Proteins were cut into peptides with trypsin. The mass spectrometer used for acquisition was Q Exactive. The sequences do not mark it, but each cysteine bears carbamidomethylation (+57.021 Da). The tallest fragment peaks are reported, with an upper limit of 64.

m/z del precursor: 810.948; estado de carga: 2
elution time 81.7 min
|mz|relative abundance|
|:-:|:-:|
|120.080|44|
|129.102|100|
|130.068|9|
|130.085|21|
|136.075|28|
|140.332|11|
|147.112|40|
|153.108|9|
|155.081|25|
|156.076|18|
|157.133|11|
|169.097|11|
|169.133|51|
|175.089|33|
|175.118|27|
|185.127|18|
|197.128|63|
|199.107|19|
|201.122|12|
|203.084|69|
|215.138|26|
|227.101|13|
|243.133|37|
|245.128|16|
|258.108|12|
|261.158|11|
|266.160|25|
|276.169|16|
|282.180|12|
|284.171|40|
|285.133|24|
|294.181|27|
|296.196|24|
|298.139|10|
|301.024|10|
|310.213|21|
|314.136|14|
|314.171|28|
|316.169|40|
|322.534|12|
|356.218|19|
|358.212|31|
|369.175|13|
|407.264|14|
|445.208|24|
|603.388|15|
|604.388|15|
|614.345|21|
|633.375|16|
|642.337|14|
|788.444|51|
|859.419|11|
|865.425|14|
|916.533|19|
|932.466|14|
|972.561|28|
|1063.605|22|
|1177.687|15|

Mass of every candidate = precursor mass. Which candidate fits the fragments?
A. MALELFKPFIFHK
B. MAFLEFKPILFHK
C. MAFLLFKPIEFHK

MALELFKPFIFHK, candidate A. b and y ions with a match: 8 for A, 3 for B and 3 for C.

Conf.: confident
Fragment annotation: 120.080 Imm-F, 129.102 y1-H2O, 130.085 y1-NH3, 147.112 y1, 175.089 a2, 203.084 b2, 266.160 y2-H2O, 284.171 y2, 314.171 internal-ALE, 316.169 b3, 356.218 internal-LEL, 358.212 internal-PFI, 445.208 b4, 642.337 internal-PFIFH, 788.444 y6, 916.533 y7, 1063.605 y8